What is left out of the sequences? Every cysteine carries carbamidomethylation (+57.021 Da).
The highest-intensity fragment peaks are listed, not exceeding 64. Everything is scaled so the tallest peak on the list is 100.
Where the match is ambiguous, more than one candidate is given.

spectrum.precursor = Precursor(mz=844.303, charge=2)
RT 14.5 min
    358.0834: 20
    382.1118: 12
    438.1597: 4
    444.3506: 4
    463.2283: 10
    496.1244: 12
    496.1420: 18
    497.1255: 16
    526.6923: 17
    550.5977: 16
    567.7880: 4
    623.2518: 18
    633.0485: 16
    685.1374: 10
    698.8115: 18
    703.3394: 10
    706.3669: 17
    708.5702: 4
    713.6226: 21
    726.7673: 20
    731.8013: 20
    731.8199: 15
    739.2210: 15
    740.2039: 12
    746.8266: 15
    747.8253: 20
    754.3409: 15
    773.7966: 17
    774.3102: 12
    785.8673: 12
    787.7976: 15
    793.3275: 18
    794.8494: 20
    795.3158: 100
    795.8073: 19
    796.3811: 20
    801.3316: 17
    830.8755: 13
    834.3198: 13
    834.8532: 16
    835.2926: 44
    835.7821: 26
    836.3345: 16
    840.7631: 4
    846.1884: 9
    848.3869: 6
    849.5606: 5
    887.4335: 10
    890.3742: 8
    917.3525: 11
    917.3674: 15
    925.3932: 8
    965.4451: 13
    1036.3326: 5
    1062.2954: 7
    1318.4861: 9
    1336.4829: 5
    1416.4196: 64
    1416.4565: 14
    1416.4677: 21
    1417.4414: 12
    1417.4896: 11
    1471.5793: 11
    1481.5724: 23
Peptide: HY[Phospho]DQDY[Phospho]YRDPR (60%); else HY[Phospho]DQDYY[Phospho]RDPR (30%)
Protein match: Msx2-interacting protein (SPEN, Q96T58) | Protein positions: 164-174 | Taxon: Homo sapiens
Peak identities, assuming the first: {"b3": 496.1244, "y5": 706.3669, "b5": 739.2210, "precursor-H3PO4²⁺": 795.3158, "precursor-H2O²⁺": 835.2926, "precursor-NH3²⁺": 835.7821, "b9": 1416.4196}

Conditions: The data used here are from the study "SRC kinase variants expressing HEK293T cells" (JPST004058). Taxonomy: Homo sapiens. Protein cleavage by trypsin.